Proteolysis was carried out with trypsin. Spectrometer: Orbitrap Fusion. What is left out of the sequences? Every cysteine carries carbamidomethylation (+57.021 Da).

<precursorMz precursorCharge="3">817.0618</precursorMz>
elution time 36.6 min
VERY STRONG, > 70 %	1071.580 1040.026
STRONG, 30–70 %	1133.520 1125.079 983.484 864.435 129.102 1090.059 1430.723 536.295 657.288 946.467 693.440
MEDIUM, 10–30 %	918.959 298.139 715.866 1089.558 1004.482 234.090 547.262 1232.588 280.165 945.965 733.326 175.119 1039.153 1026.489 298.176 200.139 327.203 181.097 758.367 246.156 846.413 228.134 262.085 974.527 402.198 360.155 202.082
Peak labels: 974.527: y9; 1071.580: y10 +P; 536.295: y10²⁺; 1430.723: y13 +PFD; 715.866: y13²⁺; 864.435: y16²⁺ +PAE; 945.965: y17²⁺ +Y; 262.085: b2 +CT; 129.102: y1-H2O; 200.139: y3-NH3²⁺; 234.090: a2; 280.165: PTV-H2O internal; 298.139: PAE internal; 298.176: PTV internal; 360.155: PFD internal; 657.288: PAEPFD internal; 946.467: y17²⁺ isotope
Best match: CTPTVYPAEPFDPAADAETLRK
Confidence: 0.90
Other contenders: n/a
Chemical formula: C108H165N27O36S; Intensity explained: 44%; Measured neutral mass: 2448.164 Da